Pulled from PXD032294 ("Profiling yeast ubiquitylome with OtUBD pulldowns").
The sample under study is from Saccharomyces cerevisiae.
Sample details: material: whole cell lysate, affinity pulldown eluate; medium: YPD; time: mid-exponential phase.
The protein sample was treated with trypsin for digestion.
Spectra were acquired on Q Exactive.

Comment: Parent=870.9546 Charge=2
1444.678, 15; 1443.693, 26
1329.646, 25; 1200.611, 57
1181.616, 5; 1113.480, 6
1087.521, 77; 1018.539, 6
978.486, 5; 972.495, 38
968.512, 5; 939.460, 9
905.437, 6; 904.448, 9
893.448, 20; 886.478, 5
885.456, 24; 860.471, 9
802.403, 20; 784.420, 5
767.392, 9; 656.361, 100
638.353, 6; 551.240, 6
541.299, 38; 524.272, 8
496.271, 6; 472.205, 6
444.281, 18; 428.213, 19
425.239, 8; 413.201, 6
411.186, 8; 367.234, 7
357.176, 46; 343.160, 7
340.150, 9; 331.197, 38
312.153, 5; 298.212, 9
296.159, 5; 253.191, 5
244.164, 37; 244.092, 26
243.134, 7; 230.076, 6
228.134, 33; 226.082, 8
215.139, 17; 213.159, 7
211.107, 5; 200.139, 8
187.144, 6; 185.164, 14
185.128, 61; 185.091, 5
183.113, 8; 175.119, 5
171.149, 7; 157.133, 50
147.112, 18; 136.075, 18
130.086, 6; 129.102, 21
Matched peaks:
y1+ 147.112
y2+ 244.164
y3+ 331.197
y4+ 444.281
y6+ 656.361
y7+ 784.420
y8+ 885.456
y9+ 972.495
y10+ 1087.521
y11+ 1200.611
y12+ 1329.646
y13+ 1443.693
b2+ 185.128
b3+ 298.212
b5+ 541.299
y1-H2O+ 129.102
y1-NH3+ 130.086
y6-H2O+ 638.353
y7-NH3+ 767.392
b5-NH3+ 524.272
a2+ 157.133
SP internal 185.091
LN-CO internal 200.139
EI-CO internal 215.139
NE-H2O internal 226.082
LN internal 228.134
EI internal 243.134
NE internal 244.092
LNE internal 357.176
PDLS internal 413.201
NEID internal 472.205
Call: AILNEIDSTQPDLSPK - 99%
Modifications: none; Formula: C75H125N19O28; Monoisotopic mass: 1739.8941 Da; Mass error: +0.3 ppm; Intensity explained: 74%; Bond coverage: 13 of 15; Protein: tRNA wybutosine-synthesizing protein 3 (TYW3, P53177); Position in protein: 13-28; Taxon: Saccharomyces cerevisiae; Precursor neutral mass: 1739.895 Da; Order taken from the database: A1-I2, P11-D12